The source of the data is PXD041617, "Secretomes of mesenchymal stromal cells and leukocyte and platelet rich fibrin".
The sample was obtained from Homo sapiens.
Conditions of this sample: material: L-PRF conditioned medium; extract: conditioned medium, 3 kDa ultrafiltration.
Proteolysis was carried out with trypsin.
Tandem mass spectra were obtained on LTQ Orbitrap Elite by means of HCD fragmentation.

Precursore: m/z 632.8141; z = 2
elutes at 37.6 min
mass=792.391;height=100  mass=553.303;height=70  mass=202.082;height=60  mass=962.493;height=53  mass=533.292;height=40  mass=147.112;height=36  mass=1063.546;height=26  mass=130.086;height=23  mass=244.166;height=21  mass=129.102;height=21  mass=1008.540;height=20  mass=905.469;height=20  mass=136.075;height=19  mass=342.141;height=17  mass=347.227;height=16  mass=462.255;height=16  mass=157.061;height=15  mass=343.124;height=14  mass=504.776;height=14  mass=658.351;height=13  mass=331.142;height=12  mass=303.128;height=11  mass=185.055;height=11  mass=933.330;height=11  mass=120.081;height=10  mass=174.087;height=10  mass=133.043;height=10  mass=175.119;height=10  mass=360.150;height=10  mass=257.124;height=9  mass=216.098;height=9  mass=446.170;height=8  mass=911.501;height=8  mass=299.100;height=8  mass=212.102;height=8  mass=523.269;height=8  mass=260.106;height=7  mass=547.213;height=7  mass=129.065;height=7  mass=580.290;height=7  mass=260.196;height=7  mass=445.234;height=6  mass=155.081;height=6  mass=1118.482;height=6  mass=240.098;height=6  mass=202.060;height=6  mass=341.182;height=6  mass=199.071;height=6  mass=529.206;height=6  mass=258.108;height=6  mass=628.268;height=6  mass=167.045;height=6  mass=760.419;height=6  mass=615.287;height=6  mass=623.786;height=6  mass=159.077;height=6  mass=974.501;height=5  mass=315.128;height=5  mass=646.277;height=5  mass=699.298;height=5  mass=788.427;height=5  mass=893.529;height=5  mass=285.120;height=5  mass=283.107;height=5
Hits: {"SNTGIC(+57.02)VADTVK": "99%"}
PTMs: carbamidomethylation on C6 | Formula: C51H89N15O20S | Monoisotopic mass: 1263.6129 Da | Intensity explained: 60% | Backbone bonds with an ion: 8 of 11 | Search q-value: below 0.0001 | Organism: Homo sapiens | Observed mass: 1263.614 Da | Termini: one end was not made by the enzyme | Order not shown by the fragments: S1-N2, C6-V7, T10-V11
Explained peaks:
| m/z | ion |
|---|---|
| 147.112 | y1 |
| 347.227 | y3 |
| 462.255 | y4 |
| 533.292 | y5 |
| 792.391 | y7 |
| 905.469 | y8 |
| 962.493 | y9 |
| 1063.546 | y10 |
| 202.082 | b2 |
| 303.128 | b3 |
| 360.150 | b4 |
| 129.102 | y1-H2O |
| 130.086 | y1-NH3 |
| 445.234 | y4-NH3 |
| 523.269 | y10-H2O 2+ |
| 580.290 | y11-H2O 2+ |
| 185.055 | b2-NH3 |
| 285.120 | b3-H2O |
| 342.141 | b4-H2O |
| 343.124 | b4-NH3 |
| 174.087 | a2 |
| 159.077 | internal TG |
| 216.098 | internal NT |
| 260.106 | internal C(+57.02)V |
| 331.142 | internal GIC(+57.02) |
| 446.170 | internal C(+57.02)VAD |
| 133.043 | immonium C(cam) |